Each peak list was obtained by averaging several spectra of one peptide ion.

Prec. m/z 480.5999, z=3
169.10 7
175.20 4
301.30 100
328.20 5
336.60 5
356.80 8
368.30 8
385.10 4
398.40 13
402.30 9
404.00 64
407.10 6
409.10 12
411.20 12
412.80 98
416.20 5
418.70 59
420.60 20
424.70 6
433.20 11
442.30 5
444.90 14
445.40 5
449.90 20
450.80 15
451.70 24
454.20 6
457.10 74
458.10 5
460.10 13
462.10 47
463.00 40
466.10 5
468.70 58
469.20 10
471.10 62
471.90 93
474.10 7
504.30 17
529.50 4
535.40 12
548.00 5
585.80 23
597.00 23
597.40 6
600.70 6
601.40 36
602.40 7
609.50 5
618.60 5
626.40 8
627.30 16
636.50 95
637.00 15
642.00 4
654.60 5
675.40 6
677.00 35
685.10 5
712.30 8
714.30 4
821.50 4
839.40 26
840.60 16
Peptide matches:
1. APTTTKPAAPAAQSK (0.99)
Modifications: none | Elemental formula: C62H106N18O21 | Theoretical neutral mass: 1438.7780 Da | Share of listed intensity explained: 31% | Bonds covered: 7 of 14 | Organism: Schizosaccharomyces pombe | Order not shown by the fragments: T5-A9, A12-K15
Fragment assignments:
169.10 7 b2
175.20 4 n/a
301.30 100 n/a
328.20 5 n/a
336.60 5 n/a
356.80 8 n/a
368.30 8 n/a
385.10 4 n/a
398.40 13 n/a
402.30 9 n/a
404.00 64 n/a
407.10 6 n/a
409.10 12 n/a
411.20 12 b9-H2O²⁺
412.80 98 n/a
416.20 5 y4-NH3
418.70 59 n/a
420.60 20 b9²⁺ or y9²⁺
424.70 6 n/a
433.20 11 y4
442.30 5 n/a
444.90 14 n/a
445.40 5 n/a
449.90 20 n/a
450.80 15 n/a
451.70 24 n/a
454.20 6 b5-H2O
457.10 74 y14³⁺
458.10 5 n/a
460.10 13 n/a
462.10 47 n/a
463.00 40 n/a
466.10 5 n/a
468.70 58 b10²⁺
469.20 10 n/a
471.10 62 n/a
471.90 93 n/a
474.10 7 n/a
504.30 17 y5
529.50 4 n/a
535.40 12 y11²⁺
548.00 5 n/a
585.80 23 y12²⁺
597.00 23 n/a
597.40 6 n/a
600.70 6 n/a
601.40 36 y6
602.40 7 y6 M+1
609.50 5 n/a
618.60 5 n/a
626.40 8 n/a
627.30 16 n/a
636.50 95 y13²⁺
637.00 15 n/a
642.00 4 n/a
654.60 5 n/a
675.40 6 n/a
677.00 35 n/a
685.10 5 y14²⁺
712.30 8 n/a
714.30 4 n/a
821.50 4 b9-H2O
839.40 26 b9
840.60 16 n/a

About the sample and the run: Derived from Schizosaccharomyces pombe. Peptide fragmentation: CID. Fragment masses are of low resolution, good to about 0.5 m/z.